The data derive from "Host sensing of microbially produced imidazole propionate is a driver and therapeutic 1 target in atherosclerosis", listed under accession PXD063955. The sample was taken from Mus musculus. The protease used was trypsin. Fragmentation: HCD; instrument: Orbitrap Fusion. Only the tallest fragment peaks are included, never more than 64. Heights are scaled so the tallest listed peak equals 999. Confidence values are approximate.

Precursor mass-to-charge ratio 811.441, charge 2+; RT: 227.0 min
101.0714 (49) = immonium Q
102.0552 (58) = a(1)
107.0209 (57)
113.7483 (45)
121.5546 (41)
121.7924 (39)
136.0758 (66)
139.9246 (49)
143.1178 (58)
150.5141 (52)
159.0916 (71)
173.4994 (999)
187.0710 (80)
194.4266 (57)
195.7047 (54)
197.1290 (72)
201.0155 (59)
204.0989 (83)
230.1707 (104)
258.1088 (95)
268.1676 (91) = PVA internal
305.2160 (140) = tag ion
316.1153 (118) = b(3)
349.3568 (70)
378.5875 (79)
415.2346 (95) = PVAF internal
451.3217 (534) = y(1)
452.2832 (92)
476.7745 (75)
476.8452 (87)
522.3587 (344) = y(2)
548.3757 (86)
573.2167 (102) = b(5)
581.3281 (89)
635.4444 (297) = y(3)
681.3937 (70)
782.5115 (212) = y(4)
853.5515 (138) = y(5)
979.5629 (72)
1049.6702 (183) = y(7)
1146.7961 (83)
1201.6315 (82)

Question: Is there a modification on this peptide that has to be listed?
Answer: Yes, modified as follows: acetylation on the N-terminus and a TMTpro tag on K12.

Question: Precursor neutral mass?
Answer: (m/z − 1.00728) × 2 = 1620.867 Da.

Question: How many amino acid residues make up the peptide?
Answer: The peptide has 12 residues.

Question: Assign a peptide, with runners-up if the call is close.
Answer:
1. (+42.01)-SADQEPVAFLAK(+304.21) | 0.99

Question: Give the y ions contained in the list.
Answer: y1, y2, y3, y4, y5 and y7.

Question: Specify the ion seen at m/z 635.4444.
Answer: What appears at m/z 635.4444 is y(3), namely the last 3 residues (LAK), charge 1+.

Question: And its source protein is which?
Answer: CCAAT/enhancer-binding protein zeta (Cebpz, P53569), residues 2 to 13.

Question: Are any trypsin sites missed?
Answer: No missed cleavages.